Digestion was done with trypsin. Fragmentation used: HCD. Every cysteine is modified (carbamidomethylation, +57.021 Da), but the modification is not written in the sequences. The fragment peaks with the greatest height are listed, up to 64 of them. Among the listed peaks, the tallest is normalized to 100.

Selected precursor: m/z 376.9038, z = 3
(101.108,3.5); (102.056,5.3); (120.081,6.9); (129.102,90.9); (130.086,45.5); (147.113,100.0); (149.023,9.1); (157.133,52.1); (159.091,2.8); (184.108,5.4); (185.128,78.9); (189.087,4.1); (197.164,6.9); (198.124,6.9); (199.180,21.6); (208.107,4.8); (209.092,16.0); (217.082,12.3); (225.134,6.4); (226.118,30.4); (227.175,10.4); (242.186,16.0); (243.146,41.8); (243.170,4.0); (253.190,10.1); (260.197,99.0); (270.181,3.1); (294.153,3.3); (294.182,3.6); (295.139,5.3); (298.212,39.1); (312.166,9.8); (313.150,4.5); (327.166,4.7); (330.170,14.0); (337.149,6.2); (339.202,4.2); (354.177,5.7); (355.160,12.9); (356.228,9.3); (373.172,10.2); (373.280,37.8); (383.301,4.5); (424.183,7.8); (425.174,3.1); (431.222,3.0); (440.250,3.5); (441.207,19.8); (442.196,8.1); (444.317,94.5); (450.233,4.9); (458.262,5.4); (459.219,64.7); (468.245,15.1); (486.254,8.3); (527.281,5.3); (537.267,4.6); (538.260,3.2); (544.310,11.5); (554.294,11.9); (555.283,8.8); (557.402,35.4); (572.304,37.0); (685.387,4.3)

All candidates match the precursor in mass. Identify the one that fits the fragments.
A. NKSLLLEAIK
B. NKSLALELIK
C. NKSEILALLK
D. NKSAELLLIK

C. Looking at matched b and y ions, we get 3 for A, 4 for B, 9 for C and 4 for D.

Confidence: almost certain, 99%
Fragment annotation: 101.108 = K immonium, 102.056 = E immonium, 129.102 = y1-H2O, 130.086 = y1-NH3, 147.113 = y1, 157.133 = int(LA-CO), 185.128 = int(LA), 189.087 = int(SE-CO), 199.180 = int(IL-CO), 217.082 = int(SE), 225.134 = b2-H2O, 226.118 = b2-NH3, 227.175 = int(IL), 242.186 = y2-H2O, 243.146 = b2, 243.170 = y2-NH3, 260.197 = y2, 298.212 = int(ILA), 312.166 = b3-H2O, 313.150 = b3-NH3, 373.280 = y3, 431.222 = a4, 441.207 = b4-H2O, 442.196 = b4-NH3, 444.317 = y4, 458.262 = int(KSEI), 459.219 = b4, 544.310 = a5, 554.294 = b5-H2O, 557.402 = y5, 572.304 = b5, 685.387 = b6